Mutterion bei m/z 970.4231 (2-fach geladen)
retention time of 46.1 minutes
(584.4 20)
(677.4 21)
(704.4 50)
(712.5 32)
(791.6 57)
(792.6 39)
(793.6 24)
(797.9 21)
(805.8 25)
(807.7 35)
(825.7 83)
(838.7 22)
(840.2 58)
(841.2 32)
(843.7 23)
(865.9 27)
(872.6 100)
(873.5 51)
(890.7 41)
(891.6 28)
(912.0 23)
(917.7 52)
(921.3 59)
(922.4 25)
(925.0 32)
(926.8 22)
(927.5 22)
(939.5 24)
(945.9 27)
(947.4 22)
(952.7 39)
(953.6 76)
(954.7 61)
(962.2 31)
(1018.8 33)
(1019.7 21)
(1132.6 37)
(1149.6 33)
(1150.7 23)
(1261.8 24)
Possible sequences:
1. SC(pam)C(cam)EEQNKVNC(cam)LQTR [75%]
2. anything else [25%]
Observed mass: 1938.832 Da
Fragment matches: y5 (677.4), y6 (791.6), y13^2+ (840.2), y7 (890.7), y7 isotope (891.6), y8 (1018.8), y8 isotope (1019.7), y9 (1132.6), b9 (1149.6), b9 isotope (1150.7)

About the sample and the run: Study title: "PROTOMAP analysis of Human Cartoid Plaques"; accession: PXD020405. The sample was prepared from Homo sapiens. The study compares the proteome of ruptured (ulcerated) regions of human carotid atherosclerotic plaques with stable plaque tissue from the same specimens, using the PROTOMAP approach. Experimental condition: material: carotid atherosclerotic plaque tissue; clinical group: carotid atherosclerosis; method: SDS-PAGE in-gel tryptic digest, label-free LC-MS/MS; fraction: gel band 6. Protein cleavage by trypsin. Tandem mass spectra were obtained by CID. Fragment masses are of low resolution, good to about 0.5 m/z.